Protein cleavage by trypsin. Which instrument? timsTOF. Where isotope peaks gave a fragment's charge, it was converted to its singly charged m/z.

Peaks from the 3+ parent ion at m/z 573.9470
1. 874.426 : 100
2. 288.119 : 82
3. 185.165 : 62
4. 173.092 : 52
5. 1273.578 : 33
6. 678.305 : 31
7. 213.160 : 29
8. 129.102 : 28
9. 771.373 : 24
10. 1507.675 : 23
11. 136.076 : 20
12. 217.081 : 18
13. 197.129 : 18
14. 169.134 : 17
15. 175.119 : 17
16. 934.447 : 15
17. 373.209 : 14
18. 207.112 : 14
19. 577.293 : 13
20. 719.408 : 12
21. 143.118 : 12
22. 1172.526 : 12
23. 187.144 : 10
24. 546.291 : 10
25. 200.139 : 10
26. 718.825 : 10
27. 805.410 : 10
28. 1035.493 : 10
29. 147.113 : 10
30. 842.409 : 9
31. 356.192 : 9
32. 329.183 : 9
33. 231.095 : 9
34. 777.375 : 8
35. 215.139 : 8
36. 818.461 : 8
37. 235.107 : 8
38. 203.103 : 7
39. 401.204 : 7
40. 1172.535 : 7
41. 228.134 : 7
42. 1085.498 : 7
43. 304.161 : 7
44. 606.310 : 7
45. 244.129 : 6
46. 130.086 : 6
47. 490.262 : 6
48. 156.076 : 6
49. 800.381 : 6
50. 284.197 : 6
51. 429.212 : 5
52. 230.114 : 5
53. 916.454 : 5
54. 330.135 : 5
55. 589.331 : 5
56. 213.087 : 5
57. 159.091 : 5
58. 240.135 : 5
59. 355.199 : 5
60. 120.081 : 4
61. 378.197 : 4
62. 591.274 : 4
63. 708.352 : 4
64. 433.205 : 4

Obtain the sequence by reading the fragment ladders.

The precursor appears at m/z 573.9470 with charge 3+; its neutral mass is 1718.819 Da.

y ions read from the C-terminal end; the starting point is water plus a proton (19.018):
y1 175.119: +156.101 = R
y2 304.161: +129.042 = E
y4 490.262: +186.101 = a gap that may be S + V (this step gives no order)
y5 577.293: +87.031 = S
y6 771.373: +194.080 = H(+57.02)
y7 842.409: +71.036 = A
y9 1085.498: +243.089 = a gap that may be D + Q, or E + N, or G + W (this step gives no order)
y10 1172.526: +87.028 = S
y11 1273.578: +101.052 = T
y13 1507.675: +234.097 = a gap that may be A + Y, or F + S, or H + P (this step gives no order)
What is left from the last y ion to MH+: 212.15 = a gap that may be L/I + V (this step gives no order)

With a proton (1.007) as the starting point, the b ladder from the N-terminus reads:
b2 213.160: +212.153 = a gap that may be L/I + V (this step gives no order)
b3 284.197: +71.037 = A

Across the two ladders, b 284.197 to the complement of y 1273.578: 163.06 = Y

Together the steps give [212.153 Da]AYTS[243.089 Da]AH[+57.0215]S[186.101 Da]ER, with each open stretch written as its mass.

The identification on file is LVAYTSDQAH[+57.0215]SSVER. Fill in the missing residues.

Gap 212.153 -> LV (212.152)
Gap 243.089 -> DQ (243.086)
Gap 186.101 -> SV (186.100)
The whole peptide comes to 1718.822 Da, against 1718.819 measured.

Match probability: 90%
Annotation: y1 175.119 | y2 304.161 | y4 490.262 | y5 577.293 | y6 771.373 | y7 842.409 | y9 1085.498 | y10 1172.526 | y11 1273.578 | y12++ 718.825 | y13 1507.675 | b2 213.160 | b3 284.197 | a2 185.165 | imm Y 136.076